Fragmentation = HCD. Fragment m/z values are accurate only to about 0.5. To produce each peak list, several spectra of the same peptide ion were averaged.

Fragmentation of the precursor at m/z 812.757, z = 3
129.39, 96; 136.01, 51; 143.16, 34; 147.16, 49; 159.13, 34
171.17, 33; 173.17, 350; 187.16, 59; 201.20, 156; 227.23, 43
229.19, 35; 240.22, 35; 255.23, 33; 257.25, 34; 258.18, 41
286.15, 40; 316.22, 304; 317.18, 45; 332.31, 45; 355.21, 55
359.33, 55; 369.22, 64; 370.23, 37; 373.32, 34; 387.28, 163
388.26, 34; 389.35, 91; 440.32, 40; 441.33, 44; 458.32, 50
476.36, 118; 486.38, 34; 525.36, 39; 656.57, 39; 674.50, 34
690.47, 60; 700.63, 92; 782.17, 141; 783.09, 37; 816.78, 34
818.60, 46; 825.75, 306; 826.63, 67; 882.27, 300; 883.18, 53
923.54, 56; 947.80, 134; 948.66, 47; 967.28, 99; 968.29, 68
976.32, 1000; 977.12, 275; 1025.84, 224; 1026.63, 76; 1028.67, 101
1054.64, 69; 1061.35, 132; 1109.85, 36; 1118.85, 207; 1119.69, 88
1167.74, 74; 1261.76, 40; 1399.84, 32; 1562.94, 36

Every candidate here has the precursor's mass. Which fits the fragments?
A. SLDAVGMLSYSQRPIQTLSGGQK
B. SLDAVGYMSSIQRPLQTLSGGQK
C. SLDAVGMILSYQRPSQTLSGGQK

SLDAVGMLSYSQRPIQTLSGGQK, option A. Matching b and y ions: 24 for A, 17 for B and 18 for C.

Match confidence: 99%
Peak assignments: immonium Y = 136.01 | y1 = 147.16 | a2 = 173.17 | b2 = 201.20 | y2-H2O = 257.25 | y2-NH3 = 258.18 | b3 = 316.22 | y3 = 332.31 | b4-H2O = 369.22 | b4 = 387.28 | b4 M+1 = 388.26 | y4 = 389.35 | y5 = 476.36 | b5 = 486.38 | b6-H2O = 525.36 | b7 = 674.50 | y7 = 690.47 | y13++ = 700.63 | y14++ = 782.17 | y8 = 818.60 | y15++ = 825.75 | y16++ = 882.27 | y17++ = 947.80 | y18-H2O++ = 967.28 | y18++ = 976.32 | y19++ = 1025.84 | y10 = 1028.67 | y20++ = 1061.35 | y21++ = 1118.85 | y11-NH3 = 1167.74 | y13 = 1399.84 | y14 = 1562.94